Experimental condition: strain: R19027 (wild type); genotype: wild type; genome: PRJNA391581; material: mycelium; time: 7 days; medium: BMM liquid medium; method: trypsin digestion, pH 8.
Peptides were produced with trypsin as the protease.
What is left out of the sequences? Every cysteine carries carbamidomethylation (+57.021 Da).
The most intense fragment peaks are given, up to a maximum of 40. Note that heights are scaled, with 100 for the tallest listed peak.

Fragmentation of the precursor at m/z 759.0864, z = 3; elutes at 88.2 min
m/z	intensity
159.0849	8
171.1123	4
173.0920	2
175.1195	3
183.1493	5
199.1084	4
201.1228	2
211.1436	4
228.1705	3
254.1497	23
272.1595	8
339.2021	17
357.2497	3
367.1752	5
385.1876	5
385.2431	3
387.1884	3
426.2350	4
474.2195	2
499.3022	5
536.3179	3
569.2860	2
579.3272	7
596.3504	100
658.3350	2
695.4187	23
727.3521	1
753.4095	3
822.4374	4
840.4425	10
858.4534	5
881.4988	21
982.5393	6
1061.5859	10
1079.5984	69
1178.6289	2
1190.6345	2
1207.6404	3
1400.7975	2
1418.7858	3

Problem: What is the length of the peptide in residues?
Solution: Residues: 21.

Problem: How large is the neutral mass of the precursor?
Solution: The m/z less the proton mass (1.00728), all multiplied by 3, is 2274.237 Da.

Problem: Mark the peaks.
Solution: int IG = 171.1123 | b2 = 173.0920 | y1 = 175.1195 | int PI-CO = 183.1493 | int PT = 199.1084 | int TV = 201.1228 | int PI = 211.1436 | b3-H2O = 254.1497 | b3 = 272.1595 | int PIQ = 339.2021 | a4 = 357.2497 | int PTW-H2O = 367.1752 | int PTW = 385.1876 | b4 = 385.2431 | int IGTD = 387.1884 | int SPIQ = 426.2350 | y4 = 499.3022 | y5-NH3 = 579.3272 | y5 = 596.3504 | b7 = 658.3350 | y6 = 695.4187 | precursor-NH3³⁺ = 753.4095 | b9-H2O = 840.4425 | b9 = 858.4534 | y7 = 881.4988 | y8 = 982.5393 | y9-H2O = 1061.5859 | y9 = 1079.5984 | b12-H2O = 1178.6289 | y10-NH3 = 1190.6345 | y10 = 1207.6404

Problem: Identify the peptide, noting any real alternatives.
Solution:
1) ATVIGTDLSPIQPTWVPPNLR (prob. 0.99)

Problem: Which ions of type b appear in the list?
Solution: b2, b3, b4, b7 and b9.